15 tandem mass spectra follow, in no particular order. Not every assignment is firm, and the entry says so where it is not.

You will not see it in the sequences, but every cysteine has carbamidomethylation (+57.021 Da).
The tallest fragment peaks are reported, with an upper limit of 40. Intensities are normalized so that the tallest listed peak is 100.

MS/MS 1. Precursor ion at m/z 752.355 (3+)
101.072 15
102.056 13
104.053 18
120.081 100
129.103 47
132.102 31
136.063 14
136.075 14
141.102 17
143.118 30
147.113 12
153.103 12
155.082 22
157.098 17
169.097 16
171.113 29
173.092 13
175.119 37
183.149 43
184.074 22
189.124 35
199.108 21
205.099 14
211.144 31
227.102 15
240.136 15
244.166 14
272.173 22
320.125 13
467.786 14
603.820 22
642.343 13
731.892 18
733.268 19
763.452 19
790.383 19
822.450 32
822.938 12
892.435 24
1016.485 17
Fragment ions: 175.119 y1, 272.173 y2, 892.435 y8, 169.097 b2, 141.102 a2, 101.072 imm(Q), 104.053 imm(M), 120.081 imm(F)
Top candidate: APQGLSISSPIMT[Phospho]PMSGTFPR
Confidence in the match: unlikely, 35%
Competing matches: APQGLSISS[Phospho]PIMTPMSGTFPR [unlikely, 15%]
The fragments leave the site open.

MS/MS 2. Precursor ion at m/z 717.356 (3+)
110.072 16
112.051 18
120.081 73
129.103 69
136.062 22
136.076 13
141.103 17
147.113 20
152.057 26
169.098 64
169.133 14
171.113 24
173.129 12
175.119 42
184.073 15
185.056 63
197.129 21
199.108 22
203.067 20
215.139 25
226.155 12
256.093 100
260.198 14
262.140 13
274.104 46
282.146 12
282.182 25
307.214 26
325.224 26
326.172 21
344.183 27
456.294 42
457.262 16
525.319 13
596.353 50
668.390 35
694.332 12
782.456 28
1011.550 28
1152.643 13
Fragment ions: 175.119 y1, 456.294 y4, 694.332 y6, 203.067 b2, 274.104 b3, 525.319 y5-98, 596.353 y6-98, 782.456 y8-98, 1152.643 y12-98, 185.056 b2-18, 256.093 b3-18, 141.103 int PA-28, 169.098 int PA, 171.113 int VA, 199.108 int PT, 282.182 int PAL, 120.081 imm(F)
Top candidate: DSAFPALPTPTTASVAS[Phospho]PLAR
Confidence in the match: probable, 90%

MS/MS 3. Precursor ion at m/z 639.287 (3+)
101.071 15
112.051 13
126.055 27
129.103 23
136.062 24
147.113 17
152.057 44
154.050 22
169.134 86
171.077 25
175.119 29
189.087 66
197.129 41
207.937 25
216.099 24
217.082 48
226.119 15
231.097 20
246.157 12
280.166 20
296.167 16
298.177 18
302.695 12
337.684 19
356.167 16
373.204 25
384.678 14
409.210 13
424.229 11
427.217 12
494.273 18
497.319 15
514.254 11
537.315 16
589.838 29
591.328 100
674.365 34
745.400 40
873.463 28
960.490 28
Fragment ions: 175.119 y1, 246.157 y2, 494.273 y4, 591.328 y5, 296.167 y5^2, 217.082 b2, 514.254 b5, 674.365 y6-98, 337.684 y6-98^2, 745.400 y7-98, 373.204 y7-98^2, 873.463 y9-98, 960.490 y10-98, 189.087 a2, 169.134 int PV-28, 197.129 int PV, 216.099 int SQ, 231.097 int TE, 280.166 int PVT-18, 298.177 int PVT, 427.217 int EPVT, 101.071 imm(Q)
Top candidate: SEPVTESQSGAAT[Phospho]PTFAR
Confidence in the match: confident, 99%

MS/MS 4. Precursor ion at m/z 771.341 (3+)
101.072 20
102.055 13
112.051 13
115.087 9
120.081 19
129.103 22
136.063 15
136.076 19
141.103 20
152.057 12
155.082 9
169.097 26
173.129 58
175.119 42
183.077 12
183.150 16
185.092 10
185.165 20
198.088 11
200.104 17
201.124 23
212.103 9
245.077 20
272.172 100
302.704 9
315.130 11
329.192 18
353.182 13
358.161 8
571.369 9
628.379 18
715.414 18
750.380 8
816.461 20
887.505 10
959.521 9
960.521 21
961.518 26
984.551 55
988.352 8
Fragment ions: 175.119 y1, 628.379 y6, 715.414 y7, 816.461 y8, 887.505 y9, 984.551 y10, 200.104 b2, 315.130 b3, 183.077 b2-17, 101.072 imm(Q), 102.055 imm(E)
Top candidate: AQDAGDVS[Phospho]DM[Oxidation]LEPATSGPSVLR
Confidence in the match: probable, 90%

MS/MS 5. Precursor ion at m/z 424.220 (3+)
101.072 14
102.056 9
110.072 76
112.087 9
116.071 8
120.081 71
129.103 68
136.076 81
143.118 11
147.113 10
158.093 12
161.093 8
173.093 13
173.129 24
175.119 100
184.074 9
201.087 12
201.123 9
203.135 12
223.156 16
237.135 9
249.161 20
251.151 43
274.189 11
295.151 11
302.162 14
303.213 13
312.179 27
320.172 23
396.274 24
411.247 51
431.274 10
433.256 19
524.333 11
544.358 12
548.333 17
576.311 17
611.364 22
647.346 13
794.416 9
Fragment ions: 175.119 y1, 303.213 y2, 576.311 y5, 647.346 y6, 794.416 y7, 158.093 y1-17, 249.161 a2, 102.056 imm(E), 112.087 imm(R-17), 120.081 imm(F), 136.076 imm(Y)
Top candidate: YLAEFASGEKR
Confidence in the match: confident, 99%

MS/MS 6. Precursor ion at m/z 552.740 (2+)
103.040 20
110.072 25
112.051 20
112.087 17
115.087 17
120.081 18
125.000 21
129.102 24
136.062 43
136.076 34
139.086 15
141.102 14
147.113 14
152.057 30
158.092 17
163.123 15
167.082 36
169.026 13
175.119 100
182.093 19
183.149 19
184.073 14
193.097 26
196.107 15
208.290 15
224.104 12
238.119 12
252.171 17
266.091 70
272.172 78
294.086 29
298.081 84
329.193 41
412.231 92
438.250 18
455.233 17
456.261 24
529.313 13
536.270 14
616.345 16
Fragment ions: 175.119 y1, 329.193 y3, 529.313 y5, 616.345 y6, 158.092 y1-17, 193.097 a2, 112.087 imm(R-17), 136.076 imm(Y)
Top candidate: GYS[Phospho]TSSIPGR
Confidence in the match: possible, 55%
Competing matches: GYST[Phospho]SSIPGR [unlikely, 30%]
The fragments leave the site open.

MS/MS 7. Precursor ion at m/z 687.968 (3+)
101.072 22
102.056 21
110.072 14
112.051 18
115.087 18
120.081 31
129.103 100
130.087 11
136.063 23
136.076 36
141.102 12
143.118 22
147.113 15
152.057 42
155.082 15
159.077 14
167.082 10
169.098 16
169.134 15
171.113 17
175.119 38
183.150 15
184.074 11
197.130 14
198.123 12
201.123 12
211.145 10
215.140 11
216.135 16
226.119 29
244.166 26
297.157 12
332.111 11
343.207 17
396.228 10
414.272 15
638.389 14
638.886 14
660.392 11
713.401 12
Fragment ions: 175.119 y1, 159.077 b2, 101.072 imm(Q), 102.056 imm(E), 110.072 imm(H), 120.081 imm(F), 136.076 imm(Y)
Top candidate: ASQLHAPSAYYS[Phospho]PAESFR
Confidence in the match: unlikely, 25%
Competing matches: DDDSDEDLDAFFSKLSNK picked at isotope +1 [unlikely, 5%]

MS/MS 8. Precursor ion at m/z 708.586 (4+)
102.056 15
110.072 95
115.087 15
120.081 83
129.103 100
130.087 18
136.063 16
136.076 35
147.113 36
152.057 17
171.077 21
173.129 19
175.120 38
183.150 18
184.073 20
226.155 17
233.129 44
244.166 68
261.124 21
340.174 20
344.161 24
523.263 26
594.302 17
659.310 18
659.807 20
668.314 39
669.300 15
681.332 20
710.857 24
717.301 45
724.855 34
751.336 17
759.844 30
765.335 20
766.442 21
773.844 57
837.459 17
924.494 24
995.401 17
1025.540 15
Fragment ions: 147.113 y1, 244.166 y2, 837.459 y8, 924.494 y9, 1025.540 y10, 717.301 b14^2, 773.844 b15^2, 129.103 y1-18, 130.087 y1-17, 226.155 y2-18, 340.174 b3-98, 668.314 b14-98^2, 724.855 b15-98^2, 765.335 b15-17^2, 233.129 int PY-28, 261.124 int PY, 110.072 imm(H), 136.076 imm(Y)
Top candidate: RNS[Phospho]GGTIGTNHNSGLPYTSAGNTHLPK
Confidence in the match: possible, 50%
Competing matches: RNSGGT[Phospho]IGTNHNSGLPYTSAGNTHLPK [unlikely, 30%]; RNSGGTIGT[Phospho]NHNSGLPYTSAGNTHLPK [unlikely, 5%]
The fragments leave the site open.

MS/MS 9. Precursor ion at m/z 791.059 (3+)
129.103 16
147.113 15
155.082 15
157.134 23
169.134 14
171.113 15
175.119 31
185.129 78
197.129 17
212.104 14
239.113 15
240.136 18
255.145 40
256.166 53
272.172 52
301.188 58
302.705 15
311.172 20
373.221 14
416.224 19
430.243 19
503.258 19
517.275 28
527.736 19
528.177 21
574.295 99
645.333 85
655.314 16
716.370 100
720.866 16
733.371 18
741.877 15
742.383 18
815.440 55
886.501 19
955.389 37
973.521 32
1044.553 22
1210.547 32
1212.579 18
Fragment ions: 175.119 y1, 272.172 y2, 373.221 y3, 430.243 y4, 517.275 y5, 574.295 y6, 645.333 y7, 716.370 y8, 815.440 y9, 1044.553 y12, 185.129 b2, 256.166 b3, 255.145 y2-17, 1210.547 b13-18, 157.134 a2, 171.113 int VA
Top candidate: ALAPPSPS[Phospho]PSVGSVASAVAAGSGTPR
Confidence in the match: possible, 40%
Competing matches: ALAPPS[Phospho]PSPSVGSVASAVAAGSGTPR [unlikely, 35%]; ALAPPSPSPS[Phospho]VGSVASAVAAGSGTPR [unlikely, 15%]; ALAPPSPSPSVGS[Phospho]VASAVAAGSGTPR [unlikely, 10%]
The fragments leave the site open.

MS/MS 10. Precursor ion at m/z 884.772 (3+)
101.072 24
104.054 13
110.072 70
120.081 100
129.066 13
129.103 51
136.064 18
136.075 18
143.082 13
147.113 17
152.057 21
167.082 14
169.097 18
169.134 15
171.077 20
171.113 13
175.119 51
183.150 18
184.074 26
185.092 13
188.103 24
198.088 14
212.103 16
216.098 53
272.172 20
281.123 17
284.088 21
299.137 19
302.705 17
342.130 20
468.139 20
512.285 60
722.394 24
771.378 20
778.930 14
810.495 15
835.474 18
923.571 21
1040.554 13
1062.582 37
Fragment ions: 175.119 y1, 771.378 y14^2, 216.098 b2, 722.394 y14-98^2, 778.930 y15-98^2, 835.474 y16-98^2, 1062.582 y20-98^2, 198.088 b2-18, 299.137 b3-18, 188.103 a2, 342.130 int PED, 120.081 imm(F)
Top candidate: NTTNPEDIILGPPRTSFAS[Phospho]ATTLR
Confidence in the match: possible, 50%
Competing matches: NTTNPEDIILGPPRTSFASAT[Phospho]TLR [unlikely, 20%]; NTTNPEDIILGPPRTSFASATT[Phospho]LR [unlikely, 10%]; NTTNPEDIILGPPRTS[Phospho]FASATTLR [unlikely, 5%]
The fragments leave the site open.

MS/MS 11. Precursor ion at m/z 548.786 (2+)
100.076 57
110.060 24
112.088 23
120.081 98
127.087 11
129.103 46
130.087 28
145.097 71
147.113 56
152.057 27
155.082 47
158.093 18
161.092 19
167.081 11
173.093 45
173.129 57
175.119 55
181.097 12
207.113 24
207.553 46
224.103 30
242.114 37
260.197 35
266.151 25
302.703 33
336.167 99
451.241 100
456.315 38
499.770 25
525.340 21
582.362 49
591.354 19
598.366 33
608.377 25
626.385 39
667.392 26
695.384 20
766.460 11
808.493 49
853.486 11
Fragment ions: 147.113 y1, 260.197 y2, 456.315 y4, 173.093 b2, 129.103 y1-18, 130.087 y1-17, 525.340 y5-98, 626.385 y6-98, 155.082 b2-18, 242.114 b3-18, 145.097 a2
Top candidate: ATSLTS[Phospho]PVLK
Confidence in the match: probable, 95%

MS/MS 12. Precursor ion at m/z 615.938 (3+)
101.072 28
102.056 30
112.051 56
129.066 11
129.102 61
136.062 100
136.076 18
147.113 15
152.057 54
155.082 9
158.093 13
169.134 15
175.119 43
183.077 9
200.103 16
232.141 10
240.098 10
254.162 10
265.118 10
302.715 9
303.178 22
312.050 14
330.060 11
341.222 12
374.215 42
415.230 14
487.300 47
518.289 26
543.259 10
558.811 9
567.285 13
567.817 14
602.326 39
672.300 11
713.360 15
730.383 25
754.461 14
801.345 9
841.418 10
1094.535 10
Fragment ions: 175.119 y1, 232.141 y2, 303.178 y3, 374.215 y4, 487.300 y5, 602.326 y6, 730.383 y7, 158.093 y1-17, 713.360 y7-17, 841.418 y8-17, 102.056 a1, 265.118 a2, 200.103 int AAG, 101.072 imm(Q), 136.076 imm(Y)
Top candidate: EYKS[Phospho]AEEAQQDLAAGR
Confidence in the match: likely, 70%
Competing matches: EY[Phospho]KSAEEAQQDLAAGR [unlikely, 15%]
The fragments leave the site open.

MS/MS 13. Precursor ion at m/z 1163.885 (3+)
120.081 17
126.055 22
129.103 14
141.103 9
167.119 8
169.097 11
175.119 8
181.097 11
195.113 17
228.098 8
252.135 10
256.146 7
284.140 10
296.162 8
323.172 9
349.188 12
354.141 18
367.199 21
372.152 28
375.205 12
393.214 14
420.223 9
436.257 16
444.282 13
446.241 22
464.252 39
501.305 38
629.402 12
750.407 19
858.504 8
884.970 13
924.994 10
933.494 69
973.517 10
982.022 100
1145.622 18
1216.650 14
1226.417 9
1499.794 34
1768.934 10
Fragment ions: 444.282 y4, 501.305 y5, 629.402 y6, 858.504 y8, 1145.622 y11, 1216.650 y12, 1499.794 y14, 750.407 y14^2, 1768.934 y17, 884.970 y17^2, 933.494 y18^2, 982.022 y19^2, 129.103 y1-18, 973.517 y19-17^2, 372.152 b5-98, 1226.417 b13-18, 141.103 int AP-28, 167.119 int PP-28, 169.097 int AP, 195.113 int PP, 256.146 int PW-28, 284.140 int PW, 296.162 int PPT, 367.199 int PPTA, 393.214 int PPPT, 464.252 int PPPTA
Top candidate: SGSGT[Phospho]PDTTSDASVLAPPPTAPWAGTETQKGPSLK
Confidence in the match: possible, 45%
Competing matches: S[Phospho]GSGTPDTTSDASVLAPPPTAPWAGTETQKGPSLK [unlikely, 10%]; SGS[Phospho]GTPDTTSDASVLAPPPTAPWAGTETQKGPSLK [unlikely, 10%]; SGSGTPDTTS[Phospho]DASVLAPPPTAPWAGTETQKGPSLK [unlikely, 5%]
The fragments leave the site open.

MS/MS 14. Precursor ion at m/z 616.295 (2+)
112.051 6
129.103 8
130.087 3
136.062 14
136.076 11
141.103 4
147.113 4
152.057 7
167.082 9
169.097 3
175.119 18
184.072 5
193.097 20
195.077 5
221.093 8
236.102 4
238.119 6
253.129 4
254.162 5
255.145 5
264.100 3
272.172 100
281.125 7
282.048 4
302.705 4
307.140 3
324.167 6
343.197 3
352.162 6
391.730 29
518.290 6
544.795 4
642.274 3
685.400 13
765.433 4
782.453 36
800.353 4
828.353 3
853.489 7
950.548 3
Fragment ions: 175.119 y1, 685.400 y6, 782.453 y7, 391.730 y7^2, 853.489 y8, 950.548 y9, 282.048 b2, 765.433 y7-17, 184.072 b2-98, 281.125 b3-98, 352.162 b4-98
Top candidate: NS[Phospho]PAPPSVLNR
Confidence in the match: confident, 99%

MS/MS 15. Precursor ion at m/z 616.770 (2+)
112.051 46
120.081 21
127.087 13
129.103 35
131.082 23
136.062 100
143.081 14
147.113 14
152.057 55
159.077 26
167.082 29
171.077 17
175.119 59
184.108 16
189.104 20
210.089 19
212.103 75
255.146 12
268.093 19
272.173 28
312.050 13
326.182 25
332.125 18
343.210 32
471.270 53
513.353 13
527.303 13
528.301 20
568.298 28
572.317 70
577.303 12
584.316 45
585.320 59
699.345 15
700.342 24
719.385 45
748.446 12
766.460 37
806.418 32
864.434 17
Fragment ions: 175.119 y1, 343.210 y3, 471.270 y5, 572.317 y6, 719.385 y7, 806.418 y8, 159.077 b2, 326.182 y3-17, 131.082 a2, 120.081 imm(F)
Top candidate: GTS[Phospho]TSFTGAPAR
Confidence in the match: possible, 50%
Competing matches: GTST[Phospho]SFTGAPAR [possible, 40%]
The fragments leave the site open.

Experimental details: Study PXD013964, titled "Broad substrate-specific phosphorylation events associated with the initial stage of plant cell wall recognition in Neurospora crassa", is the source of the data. The sample was taken from Neurospora crassa. The protease here was trypsin. Instrument used: Q Exactive.